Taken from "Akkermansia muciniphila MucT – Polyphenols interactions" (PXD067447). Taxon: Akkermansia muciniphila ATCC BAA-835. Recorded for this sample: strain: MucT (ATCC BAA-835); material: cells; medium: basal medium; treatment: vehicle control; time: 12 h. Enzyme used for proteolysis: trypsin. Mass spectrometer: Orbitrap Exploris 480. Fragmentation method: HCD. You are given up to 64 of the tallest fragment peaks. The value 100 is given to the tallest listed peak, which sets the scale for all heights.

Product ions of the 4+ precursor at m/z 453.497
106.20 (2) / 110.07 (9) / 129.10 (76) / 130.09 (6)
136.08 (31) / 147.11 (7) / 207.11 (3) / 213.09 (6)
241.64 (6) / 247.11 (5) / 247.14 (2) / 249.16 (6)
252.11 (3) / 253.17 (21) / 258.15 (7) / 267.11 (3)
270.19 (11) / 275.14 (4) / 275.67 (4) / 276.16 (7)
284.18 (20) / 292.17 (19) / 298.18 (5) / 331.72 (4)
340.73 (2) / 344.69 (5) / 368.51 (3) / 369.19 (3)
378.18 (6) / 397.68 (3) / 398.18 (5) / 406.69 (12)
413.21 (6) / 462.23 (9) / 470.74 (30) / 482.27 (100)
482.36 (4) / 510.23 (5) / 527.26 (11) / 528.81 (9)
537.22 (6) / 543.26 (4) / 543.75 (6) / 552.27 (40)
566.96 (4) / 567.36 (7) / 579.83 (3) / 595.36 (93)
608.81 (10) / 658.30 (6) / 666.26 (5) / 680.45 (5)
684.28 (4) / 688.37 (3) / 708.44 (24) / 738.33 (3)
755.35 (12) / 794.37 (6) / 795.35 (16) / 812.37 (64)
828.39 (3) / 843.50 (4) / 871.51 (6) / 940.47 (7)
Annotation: 147.11 is y_1 +K, 276.16 is y_2 +E, 413.21 is y_3 +H, 207.11 is y_3²⁺, 527.26 is y_4 +N, 658.30 is y_5 +M, 755.35 is y_6 +P, 378.18 is y_6²⁺, 812.37 is y_7 +G, 406.69 is y_7²⁺, 940.47 is y_8 +K, 470.74 is y_8²⁺, 552.27 is y_9²⁺ +Y, 368.51 is y_9³⁺, 608.81 is y_10²⁺ +I, 270.19 is b_2 +LR, 482.27 is b_4 +PD, 241.64 is b_4²⁺, 595.36 is b_5 +L, 298.18 is b_5²⁺, 708.44 is b_6 +I, 871.51 is b_7 +Y, 528.81 is b_9²⁺ +KG, 129.10 is y_1-H2O, 130.09 is y_1-NH3, 258.15 is y_2-H2O, 510.23 is y_4-NH3, 738.33 is y_6-NH3, 794.37 is y_7-H2O, 795.35 is y_7-NH3, 397.68 is y_7-H2O²⁺, 398.18 is y_7-NH3²⁺, 462.23 is y_8-NH3²⁺, 543.26 is y_9-H2O²⁺, 543.75 is y_9-NH3²⁺, 253.17 is b_2-NH3, 567.36 is a_5, 680.45 is a_6, 213.09 is int. PD, 252.11 is int. NH, 267.11 is int. HE, 292.17 is int. YK, 369.19 is int. RPD, 110.07 is imm(H), 136.08 is imm(Y)
First choice: LRPDLIYKGPMNHEK (99%)
Mods: none | Calculated mass: 1809.9560 Da | Matched intensity: 89% | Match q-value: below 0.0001 | Source protein: Beta-hexosaminidase Amuc_2136 (Amuc_2136, B2UPR7) | Residues: 351-365 | Neutral mass: 1809.959 Da | Residues the ladder does not order: L1-R2, P3-D4